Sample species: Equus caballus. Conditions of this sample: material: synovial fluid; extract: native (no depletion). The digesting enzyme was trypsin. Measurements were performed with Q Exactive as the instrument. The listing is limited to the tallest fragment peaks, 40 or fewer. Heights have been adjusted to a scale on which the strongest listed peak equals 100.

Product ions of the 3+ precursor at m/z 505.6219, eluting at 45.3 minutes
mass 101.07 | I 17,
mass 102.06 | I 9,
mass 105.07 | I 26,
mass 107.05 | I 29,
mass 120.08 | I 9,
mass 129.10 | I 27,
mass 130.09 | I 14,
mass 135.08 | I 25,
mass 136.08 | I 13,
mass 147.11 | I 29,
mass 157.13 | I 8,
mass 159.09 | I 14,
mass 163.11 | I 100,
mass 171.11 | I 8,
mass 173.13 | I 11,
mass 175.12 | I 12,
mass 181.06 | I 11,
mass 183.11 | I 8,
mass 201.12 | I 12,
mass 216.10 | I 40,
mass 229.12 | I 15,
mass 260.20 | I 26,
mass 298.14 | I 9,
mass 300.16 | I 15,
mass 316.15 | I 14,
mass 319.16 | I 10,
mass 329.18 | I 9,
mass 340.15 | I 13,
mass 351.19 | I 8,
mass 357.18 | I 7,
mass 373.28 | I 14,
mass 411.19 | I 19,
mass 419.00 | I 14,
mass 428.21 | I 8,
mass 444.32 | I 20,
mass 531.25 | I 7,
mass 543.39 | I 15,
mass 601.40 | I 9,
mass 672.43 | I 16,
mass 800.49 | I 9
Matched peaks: 101.07 (Q immonium); 102.06 (E immonium); 129.10 (y1-H2O); 130.09 (y1-NH3); 147.11 (y1); 216.10 (b2); 260.20 (y2); 298.14 (int(LDS-H2O)); 300.16 (int(EVA)); 316.15 (int(LDS)); 329.18 (b3); 357.18 (int(QLD)); 373.28 (y3); 428.21 (int(AQEV)); 444.32 (y4); 531.25 (b5); 543.39 (y5); 672.43 (y6); 800.49 (y7)
Best hit: SQLDSLAQEVALLK
How sure: 0.99
Formula: C66H115N17O23
Monoisotopic mass: 1513.8352 Da
Mass error: +5.7 ppm
Explained intensity: 45%
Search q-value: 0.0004
Source protein: C-type lectin domain family 3 member B (CLEC3B, A0A3Q2GT53)
Precursor neutral mass: 1513.844 Da
Order not fixed by the main ion series: S1-Q2, D4-S5, L6-A7